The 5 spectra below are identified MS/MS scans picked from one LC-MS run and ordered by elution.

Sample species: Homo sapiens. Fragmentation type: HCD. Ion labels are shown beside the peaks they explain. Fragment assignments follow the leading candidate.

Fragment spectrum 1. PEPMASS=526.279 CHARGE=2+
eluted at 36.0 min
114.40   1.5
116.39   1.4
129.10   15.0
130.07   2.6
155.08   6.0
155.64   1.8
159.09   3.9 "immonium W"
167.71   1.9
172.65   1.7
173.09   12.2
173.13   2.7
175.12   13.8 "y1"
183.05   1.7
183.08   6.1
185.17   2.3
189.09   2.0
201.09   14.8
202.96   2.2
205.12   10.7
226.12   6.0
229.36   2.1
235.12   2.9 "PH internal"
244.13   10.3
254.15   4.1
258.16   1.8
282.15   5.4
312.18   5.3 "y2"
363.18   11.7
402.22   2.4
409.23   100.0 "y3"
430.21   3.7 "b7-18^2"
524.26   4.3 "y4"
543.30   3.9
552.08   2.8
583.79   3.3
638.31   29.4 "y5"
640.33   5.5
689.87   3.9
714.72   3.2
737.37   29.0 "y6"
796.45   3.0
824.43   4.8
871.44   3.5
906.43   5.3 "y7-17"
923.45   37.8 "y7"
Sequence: KWVNDPHR
How sure: almost certain, 99%
Bonds covered: 7 of 7 | From protein: Golgi phosphoprotein 3 (GOLPH3, Q9H4A6) | Residues: 224-231

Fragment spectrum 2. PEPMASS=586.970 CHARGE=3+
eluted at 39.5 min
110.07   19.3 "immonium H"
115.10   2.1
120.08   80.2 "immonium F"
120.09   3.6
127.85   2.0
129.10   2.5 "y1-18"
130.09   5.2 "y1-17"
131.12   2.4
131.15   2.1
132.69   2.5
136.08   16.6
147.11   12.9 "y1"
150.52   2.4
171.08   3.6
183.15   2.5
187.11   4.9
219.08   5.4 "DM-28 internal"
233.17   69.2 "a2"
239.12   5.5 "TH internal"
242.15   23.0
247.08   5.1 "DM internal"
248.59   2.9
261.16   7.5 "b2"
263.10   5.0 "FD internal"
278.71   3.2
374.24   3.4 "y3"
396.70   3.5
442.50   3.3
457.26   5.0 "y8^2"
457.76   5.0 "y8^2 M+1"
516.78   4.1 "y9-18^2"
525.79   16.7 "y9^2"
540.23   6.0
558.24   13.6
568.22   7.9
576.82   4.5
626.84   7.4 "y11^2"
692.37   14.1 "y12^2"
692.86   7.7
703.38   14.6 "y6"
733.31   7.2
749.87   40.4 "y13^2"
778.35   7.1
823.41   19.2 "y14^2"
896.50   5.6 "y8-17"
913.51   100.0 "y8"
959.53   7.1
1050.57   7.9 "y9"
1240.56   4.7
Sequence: LFDMTTHPLTNNNIK
How sure: almost certain, 99%
Bonds covered: 9 of 14 | From protein: Golgi phosphoprotein 3 (GOLPH3, Q9H4A6) | Residues: 196-210

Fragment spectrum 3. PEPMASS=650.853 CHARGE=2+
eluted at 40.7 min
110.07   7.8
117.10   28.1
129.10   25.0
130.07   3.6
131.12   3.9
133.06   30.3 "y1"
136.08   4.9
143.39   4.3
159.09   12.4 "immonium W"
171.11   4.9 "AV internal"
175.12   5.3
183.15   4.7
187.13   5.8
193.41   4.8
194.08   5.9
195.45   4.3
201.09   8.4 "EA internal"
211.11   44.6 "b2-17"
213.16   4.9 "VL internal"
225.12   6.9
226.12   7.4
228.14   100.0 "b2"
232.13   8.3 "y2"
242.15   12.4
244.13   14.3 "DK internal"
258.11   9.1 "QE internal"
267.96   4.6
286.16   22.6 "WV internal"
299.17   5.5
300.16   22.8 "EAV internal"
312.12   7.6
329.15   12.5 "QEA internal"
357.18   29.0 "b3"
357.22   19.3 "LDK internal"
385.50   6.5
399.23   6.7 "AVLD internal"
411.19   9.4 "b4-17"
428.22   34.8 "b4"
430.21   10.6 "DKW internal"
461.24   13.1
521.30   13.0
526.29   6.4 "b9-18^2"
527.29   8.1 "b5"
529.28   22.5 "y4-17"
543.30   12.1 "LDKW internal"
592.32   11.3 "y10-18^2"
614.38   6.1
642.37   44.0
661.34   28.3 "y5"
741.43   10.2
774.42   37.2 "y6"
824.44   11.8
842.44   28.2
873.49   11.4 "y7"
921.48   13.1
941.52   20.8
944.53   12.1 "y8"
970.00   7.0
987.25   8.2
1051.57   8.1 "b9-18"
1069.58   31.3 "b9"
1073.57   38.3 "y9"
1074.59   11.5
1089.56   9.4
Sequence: VQEAVLDKWVN
How sure: almost certain, 99%
Bonds covered: 7 of 10 | From protein: Golgi phosphoprotein 3 (GOLPH3, Q9H4A6) | Residues: 217-227

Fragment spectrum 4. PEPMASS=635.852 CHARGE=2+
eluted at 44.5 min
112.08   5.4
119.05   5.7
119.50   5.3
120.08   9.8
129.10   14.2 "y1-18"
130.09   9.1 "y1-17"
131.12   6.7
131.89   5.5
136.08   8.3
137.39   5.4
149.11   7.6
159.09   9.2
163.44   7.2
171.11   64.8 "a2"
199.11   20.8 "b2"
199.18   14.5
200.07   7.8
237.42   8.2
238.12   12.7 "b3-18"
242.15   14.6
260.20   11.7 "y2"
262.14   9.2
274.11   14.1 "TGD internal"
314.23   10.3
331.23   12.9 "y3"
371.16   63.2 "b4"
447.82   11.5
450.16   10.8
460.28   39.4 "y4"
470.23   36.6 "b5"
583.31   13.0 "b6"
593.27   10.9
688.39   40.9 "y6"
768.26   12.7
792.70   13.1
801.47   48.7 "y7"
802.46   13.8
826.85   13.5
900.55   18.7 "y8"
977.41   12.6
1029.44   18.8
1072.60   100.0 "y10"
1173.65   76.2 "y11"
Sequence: PTGDVLLDEALK
How sure: almost certain, 99%
Bonds covered: 8 of 11 | From protein: Golgi phosphoprotein 3 (GOLPH3, Q9H4A6) | Residues: 127-138

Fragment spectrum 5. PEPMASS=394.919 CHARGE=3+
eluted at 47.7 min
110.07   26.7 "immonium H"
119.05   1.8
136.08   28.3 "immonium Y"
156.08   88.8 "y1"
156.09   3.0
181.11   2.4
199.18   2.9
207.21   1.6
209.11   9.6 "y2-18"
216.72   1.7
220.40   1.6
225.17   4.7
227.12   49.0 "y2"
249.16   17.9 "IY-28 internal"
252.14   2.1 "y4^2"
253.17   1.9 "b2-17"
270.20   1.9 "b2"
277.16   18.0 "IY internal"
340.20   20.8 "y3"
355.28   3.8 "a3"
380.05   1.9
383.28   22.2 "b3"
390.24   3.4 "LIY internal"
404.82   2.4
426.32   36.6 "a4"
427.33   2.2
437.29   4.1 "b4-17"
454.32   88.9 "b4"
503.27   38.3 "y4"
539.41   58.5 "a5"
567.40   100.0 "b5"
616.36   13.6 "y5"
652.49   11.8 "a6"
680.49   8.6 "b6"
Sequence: RLLALIYLAH
How sure: almost certain, 99%
Bonds covered: 8 of 9 | From protein: Golgi phosphoprotein 3 (GOLPH3, Q9H4A6) | Residues: 235-244